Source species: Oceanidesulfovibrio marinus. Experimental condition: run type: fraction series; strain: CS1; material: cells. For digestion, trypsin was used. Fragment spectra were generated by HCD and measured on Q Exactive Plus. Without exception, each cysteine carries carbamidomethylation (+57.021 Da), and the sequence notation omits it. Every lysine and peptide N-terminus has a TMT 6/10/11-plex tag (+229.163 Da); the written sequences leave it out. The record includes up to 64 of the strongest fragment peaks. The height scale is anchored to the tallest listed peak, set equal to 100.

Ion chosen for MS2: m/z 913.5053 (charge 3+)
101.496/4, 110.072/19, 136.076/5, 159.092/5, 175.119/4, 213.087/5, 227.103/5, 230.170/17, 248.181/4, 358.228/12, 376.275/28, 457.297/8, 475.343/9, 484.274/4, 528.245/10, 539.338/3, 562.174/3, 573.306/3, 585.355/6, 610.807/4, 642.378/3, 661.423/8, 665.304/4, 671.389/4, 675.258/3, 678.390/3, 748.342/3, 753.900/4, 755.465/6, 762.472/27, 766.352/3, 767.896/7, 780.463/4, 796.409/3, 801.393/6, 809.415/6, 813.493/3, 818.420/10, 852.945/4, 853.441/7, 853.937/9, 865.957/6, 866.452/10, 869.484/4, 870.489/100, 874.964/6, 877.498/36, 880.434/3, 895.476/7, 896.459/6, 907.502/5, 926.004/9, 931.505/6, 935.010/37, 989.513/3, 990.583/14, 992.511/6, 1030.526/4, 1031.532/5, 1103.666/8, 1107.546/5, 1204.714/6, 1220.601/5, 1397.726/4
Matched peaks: {"870.489": "b6", "935.010": "y14 2+", "877.498": "y5", "376.275": "y1", "762.472": "y4", "110.072": "immonium H", "230.170": "tag ion", "990.583": "y6", "358.228": "b1", "866.452": "b14-NH3 2+", "528.245": "internal PPFAD", "818.420": "b13 2+", "926.004": "y14-H2O 2+", "475.343": "y2", "661.423": "y3", "1103.666": "y7", "457.297": "b2", "767.896": "b12 2+", "755.465": "b5", "1204.714": "y8", "931.505": "b15 2+", "865.957": "b14-H2O 2+", "874.964": "b14 2+", "585.355": "b3", "809.415": "b13-H2O 2+", "213.087": "internal DP", "159.092": "immonium W", "907.502": "p-H2O 3+", "1397.726": "b11", "671.389": "y9 2+", "665.304": "internal PPFADH", "642.378": "b4"}
Candidates, best first:
1. QVQGIDPPFADHTLIDTWVK: 99%
Chemical formula: C121[13C]8H198N28[15N]2O35
Precursor mass error: +3.5 ppm
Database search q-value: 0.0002
Protein match: Uncharacterized protein (DQK91_06495, A0A6P1ZLJ5)
Position in protein: 62-81
Taxon: Oceanidesulfovibrio marinus
Order not shown by the fragments: P7-D11